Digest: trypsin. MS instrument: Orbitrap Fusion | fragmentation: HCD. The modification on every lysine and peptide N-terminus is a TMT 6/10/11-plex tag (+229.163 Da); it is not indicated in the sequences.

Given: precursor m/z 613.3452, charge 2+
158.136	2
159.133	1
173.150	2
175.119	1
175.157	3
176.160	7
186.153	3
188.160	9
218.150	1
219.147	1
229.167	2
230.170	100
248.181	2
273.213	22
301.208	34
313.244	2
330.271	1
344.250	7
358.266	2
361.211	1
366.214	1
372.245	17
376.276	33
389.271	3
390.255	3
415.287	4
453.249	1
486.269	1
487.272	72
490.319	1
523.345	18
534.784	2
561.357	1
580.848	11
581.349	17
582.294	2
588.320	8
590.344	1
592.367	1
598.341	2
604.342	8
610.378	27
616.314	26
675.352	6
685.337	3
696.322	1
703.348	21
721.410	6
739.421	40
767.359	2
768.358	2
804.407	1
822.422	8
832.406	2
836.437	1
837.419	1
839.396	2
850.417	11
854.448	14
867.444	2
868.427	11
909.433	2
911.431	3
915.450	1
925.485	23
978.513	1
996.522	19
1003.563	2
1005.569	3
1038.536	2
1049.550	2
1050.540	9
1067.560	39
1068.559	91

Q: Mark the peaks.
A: 376.28 y1, 523.35 y2, 610.38 y3, 739.42 y4, 854.45 y5, 925.49 y6, 301.21 b1, 372.25 b2, 487.27 b3, 616.31 b4, 703.35 b5, 850.42 b6, 358.27 y1-H2O, 592.37 y3-H2O, 721.41 y4-H2O, 361.21 y4-H2O++, 836.44 y5-H2O, 837.42 y5-NH3, 685.34 b5-H2O, 832.41 b6-H2O, 273.21 a1, 344.25 a2, 588.32 a4, 675.35 a5, 822.42 a6, 604.34 p-H2O++, 230.17 intact tag

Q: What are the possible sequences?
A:
- AADESFK [0.99]

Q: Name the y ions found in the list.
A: y1, y2, y3, y4, y5 and y6.

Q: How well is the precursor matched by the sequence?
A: +0.2 ppm, based on a calculated m/z of 613.3451.

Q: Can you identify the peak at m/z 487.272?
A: The signal at m/z 487.272 is annotated b3: the first 3 residues (AAD), charge 1+.

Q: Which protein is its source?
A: Cathepsin L1 (CtsL1, Q95029), residues 136 to 142 (not unique: other genes encoding it, 1).